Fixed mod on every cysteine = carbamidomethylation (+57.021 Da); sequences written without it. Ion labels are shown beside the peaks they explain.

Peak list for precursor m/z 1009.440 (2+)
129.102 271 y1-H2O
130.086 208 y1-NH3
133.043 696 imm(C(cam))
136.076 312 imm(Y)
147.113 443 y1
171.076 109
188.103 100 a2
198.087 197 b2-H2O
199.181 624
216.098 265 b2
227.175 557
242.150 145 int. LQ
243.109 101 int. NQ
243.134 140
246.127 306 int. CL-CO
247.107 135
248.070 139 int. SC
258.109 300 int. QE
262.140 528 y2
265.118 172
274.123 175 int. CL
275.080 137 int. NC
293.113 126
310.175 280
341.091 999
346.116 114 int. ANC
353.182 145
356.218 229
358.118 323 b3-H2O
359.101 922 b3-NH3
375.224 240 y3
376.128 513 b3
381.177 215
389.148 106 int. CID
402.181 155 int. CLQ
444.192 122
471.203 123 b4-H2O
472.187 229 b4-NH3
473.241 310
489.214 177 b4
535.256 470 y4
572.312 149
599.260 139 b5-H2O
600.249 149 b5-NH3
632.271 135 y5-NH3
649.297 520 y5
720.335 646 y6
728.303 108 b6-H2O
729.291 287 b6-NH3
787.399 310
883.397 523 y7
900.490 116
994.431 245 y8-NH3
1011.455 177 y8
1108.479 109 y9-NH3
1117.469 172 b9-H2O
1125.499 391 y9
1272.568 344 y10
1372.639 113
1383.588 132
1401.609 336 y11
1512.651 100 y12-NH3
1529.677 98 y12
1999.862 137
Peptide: QSCLQEFNQYANCIDK
Estimated probability: 99%
Runners-up: none in contention
Chemical formula: C84H128N24O30S2; Cleavages seen: 14 of 15; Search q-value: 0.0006; From protein: NADH dehydrogenase [ubiquinone] 1 alpha subcomplex subunit 8 (LOC118280021, A0A2H1VPT1); Organism: Spodoptera frugiperda; Neutral mass: 2016.865 Da

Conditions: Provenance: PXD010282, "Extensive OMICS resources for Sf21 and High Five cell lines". The study's record names Spodoptera frugiperda and Trichoplusia ni. Experimental condition: strain: Sf21; material: cells; extract: tryptic peptides, high pH reversed-phase prefractionated; method: MaxQuant Andromeda peak list, HCD FTMS. The enzyme used for digestion was trypsin. Note that fragments of known charge are reported as if singly charged.